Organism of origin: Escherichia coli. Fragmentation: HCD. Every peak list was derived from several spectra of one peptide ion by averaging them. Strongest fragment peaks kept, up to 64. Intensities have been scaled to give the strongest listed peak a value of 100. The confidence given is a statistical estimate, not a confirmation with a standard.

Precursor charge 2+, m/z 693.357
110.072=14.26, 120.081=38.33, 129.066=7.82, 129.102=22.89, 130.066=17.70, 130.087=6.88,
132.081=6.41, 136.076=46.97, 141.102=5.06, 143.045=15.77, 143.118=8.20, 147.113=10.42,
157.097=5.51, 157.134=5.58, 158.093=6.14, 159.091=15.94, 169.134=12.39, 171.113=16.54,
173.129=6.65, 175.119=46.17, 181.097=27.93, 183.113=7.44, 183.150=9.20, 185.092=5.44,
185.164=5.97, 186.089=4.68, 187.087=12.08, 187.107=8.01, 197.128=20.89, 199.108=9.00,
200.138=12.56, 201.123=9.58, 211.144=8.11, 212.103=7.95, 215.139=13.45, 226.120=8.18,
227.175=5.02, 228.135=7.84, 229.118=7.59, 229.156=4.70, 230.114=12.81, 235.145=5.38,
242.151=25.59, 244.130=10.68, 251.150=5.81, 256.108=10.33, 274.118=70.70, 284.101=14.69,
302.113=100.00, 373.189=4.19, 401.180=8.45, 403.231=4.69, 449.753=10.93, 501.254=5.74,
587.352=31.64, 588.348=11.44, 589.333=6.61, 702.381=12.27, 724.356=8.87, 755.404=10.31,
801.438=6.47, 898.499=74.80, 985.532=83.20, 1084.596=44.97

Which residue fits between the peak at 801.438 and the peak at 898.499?
That is a gap of 97.061, so it matches proline (P) (residue mass 97.053).

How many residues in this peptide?
Residue count: 12.

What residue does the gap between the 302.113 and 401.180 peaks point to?
Gap 99.067: valine (V), residue mass 99.068.

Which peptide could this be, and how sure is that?
N[+0.9840]WVSPVDAIVER
How sure: 99%

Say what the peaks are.
157.097 (internal SP-CO) | 158.093 (y1-NH3) | 159.091 (imm(W)) | 169.134 (internal PV-CO) | 175.119 (y1) | 185.092 (internal SP) | 187.107 (internal VS) | 197.128 (internal PV) | 201.123 (internal VE-CO) | 229.118 (internal VE) | 274.118 (a2) | 284.101 (b2-H2O) | 302.113 (b2) | 373.189 (a3) | 401.180 (b3) | 403.231 (y3) | 449.753 (y8++) | 587.352 (y5) | 588.348 (y5 13C) | 702.381 (y6) | 801.438 (y7) | 898.499 (y8) | 985.532 (y9) | 1084.596 (y10)

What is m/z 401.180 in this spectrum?
The peak at m/z 401.180 belongs to b3, i.e. the first 3 residues (NWV), charge 1+.

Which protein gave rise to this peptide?
Leucine--tRNA ligase (leuS, P07813), residues 584 to 595.

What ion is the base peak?
What appears at m/z 302.113 is b2, namely the first 2 residues (NW), charge 1+.

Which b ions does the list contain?
b2 and b3.